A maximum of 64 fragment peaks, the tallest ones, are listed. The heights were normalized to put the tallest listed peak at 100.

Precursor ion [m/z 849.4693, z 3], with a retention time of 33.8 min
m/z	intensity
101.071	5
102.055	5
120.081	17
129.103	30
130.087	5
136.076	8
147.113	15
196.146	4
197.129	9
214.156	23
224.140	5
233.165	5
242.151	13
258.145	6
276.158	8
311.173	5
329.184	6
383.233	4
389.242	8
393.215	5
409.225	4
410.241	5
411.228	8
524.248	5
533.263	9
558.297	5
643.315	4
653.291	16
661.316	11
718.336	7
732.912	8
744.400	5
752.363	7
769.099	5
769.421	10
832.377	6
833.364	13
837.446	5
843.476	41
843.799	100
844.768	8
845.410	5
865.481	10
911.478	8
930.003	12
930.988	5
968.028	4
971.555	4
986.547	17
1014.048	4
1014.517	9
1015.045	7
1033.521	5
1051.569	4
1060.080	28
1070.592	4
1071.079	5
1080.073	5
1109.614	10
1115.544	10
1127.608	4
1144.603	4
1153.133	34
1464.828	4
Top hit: QLSVFLENKSGRLNEVTEILEK (90%)
Modifications: none
Chemical formula: C112H188N30O37
Mass error: +4.3 ppm
From protein: Acetohydroxyacid synthase small subunit Related (MMP0716, Q6LZB3)
Organism: Methanococcus maripaludis
Neutral mass: 2545.386 Da
Residues whose order the peaks leave open: Q1-L2, N8-I19
Peaks accounted for:
a1: 101.07
E immonium: 102.06
F immonium: 120.08
y1-18: 129.10
y1-17: 130.09
y1: 147.11
a2: 214.16
b2-18: 224.14
b2: 242.15
y2-18: 258.15
y2: 276.16
b3-18: 311.17
b3: 329.18
y3: 389.24
b4-18: 410.24
b4-17: 411.23
b5-17: 558.30
p-17^3+: 843.80
y15^2+: 865.48
y16^2+: 930.00
y17^2+: 986.55
y18-17^2+: 1051.57
y18^2+: 1060.08
b19-17^2+: 1071.08
y19^2+: 1109.61
b20-17^2+: 1127.61
y20^2+: 1153.13

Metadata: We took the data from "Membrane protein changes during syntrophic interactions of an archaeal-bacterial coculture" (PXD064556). The study covers Nitratidesulfovibrio vulgaris str. Hildenborough and Methanococcus maripaludis S2. Sample conditions: treatment: monoculture; material: whole cells; medium: CCMA medium, anaerobic, 37 °C; time: stationary phase. Enzymatic digestion was performed using trypsin. Tandem mass spectra were obtained on Orbitrap Exploris 480 by means of HCD fragmentation.